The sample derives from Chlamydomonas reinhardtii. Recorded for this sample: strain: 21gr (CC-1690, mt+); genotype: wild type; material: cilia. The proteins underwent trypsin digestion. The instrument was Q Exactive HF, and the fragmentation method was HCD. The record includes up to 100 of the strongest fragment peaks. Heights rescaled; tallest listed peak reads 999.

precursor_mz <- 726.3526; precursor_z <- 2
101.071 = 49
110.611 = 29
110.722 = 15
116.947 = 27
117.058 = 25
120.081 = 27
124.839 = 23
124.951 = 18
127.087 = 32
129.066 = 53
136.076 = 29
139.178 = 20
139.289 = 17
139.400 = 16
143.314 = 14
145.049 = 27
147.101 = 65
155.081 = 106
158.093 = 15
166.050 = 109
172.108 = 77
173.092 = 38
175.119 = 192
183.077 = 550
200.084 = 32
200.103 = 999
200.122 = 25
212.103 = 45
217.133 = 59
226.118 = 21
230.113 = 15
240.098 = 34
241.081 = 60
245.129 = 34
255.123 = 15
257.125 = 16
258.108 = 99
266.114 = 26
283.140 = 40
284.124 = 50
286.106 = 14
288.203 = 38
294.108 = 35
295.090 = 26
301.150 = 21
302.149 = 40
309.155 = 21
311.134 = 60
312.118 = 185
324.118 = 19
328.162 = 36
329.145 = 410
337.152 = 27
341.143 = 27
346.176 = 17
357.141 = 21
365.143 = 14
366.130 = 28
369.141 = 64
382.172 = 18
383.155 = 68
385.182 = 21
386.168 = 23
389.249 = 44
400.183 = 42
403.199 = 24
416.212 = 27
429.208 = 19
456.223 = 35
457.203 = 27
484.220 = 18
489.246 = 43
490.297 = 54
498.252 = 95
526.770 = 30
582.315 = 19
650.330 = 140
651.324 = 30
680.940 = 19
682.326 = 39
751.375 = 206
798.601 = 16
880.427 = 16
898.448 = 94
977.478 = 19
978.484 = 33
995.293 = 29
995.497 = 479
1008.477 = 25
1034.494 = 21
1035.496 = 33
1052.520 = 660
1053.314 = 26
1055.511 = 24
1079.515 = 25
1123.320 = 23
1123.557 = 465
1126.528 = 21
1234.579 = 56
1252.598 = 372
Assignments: 200.10 [b2], 1052.52 [y9], 183.08 [b2-NH3], 995.50 [y8], 1123.56 [y10], 329.15 [b3], 1252.60 [y11], 751.38 [y6], 175.12 [y1], 312.12 [b3-NH3], 650.33 [y5], 155.08 [internal GP], 258.11 [internal QE], 498.25 [y8(2+)], 898.45 [y7], 172.11 [a2], 383.16 [b4-NH3], 311.13 [b3-H2O], 217.13 [internal PF-CO], 1234.58 [y11-H2O], 490.30 [y4], 129.07 [internal AG], 101.07 [Imm-Q], 389.25 [y3], 489.25 [y8-H2O(2+)], 400.18 [b4], 302.15 [internal GPF], 288.20 [y2], 240.10 [internal QE-H2O], 245.13 [internal PF], 1035.50 [y9-NH3], 127.09 [internal GP-CO], 120.08 [Imm-F], 457.20 [b5], 403.20 [internal GPFT], 386.17 [internal QEAG], 301.15 [a3], 226.12 [internal AGP], 977.48 [y8-H2O], 429.21 [a5], 382.17 [b4-H2O], 346.18 [internal PFT], 880.43 [y7-H2O], 230.11 [internal QE-CO], 158.09 [y1-NH3]
Top hit: AQEAGPFTC(cam)TTLR (high)
Mass error: +2.2 ppm; Bonds covered: 11 of 12; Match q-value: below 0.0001; Source protein: Uncharacterized protein (CHLRE_01g025400v5, A0A2K3E6E5); Residues: 3806-3818; Protein's organism: Chlamydomonas reinhardtii; Measured neutral mass: 1450.691 Da; Order not fixed by the main ion series: A1-Q2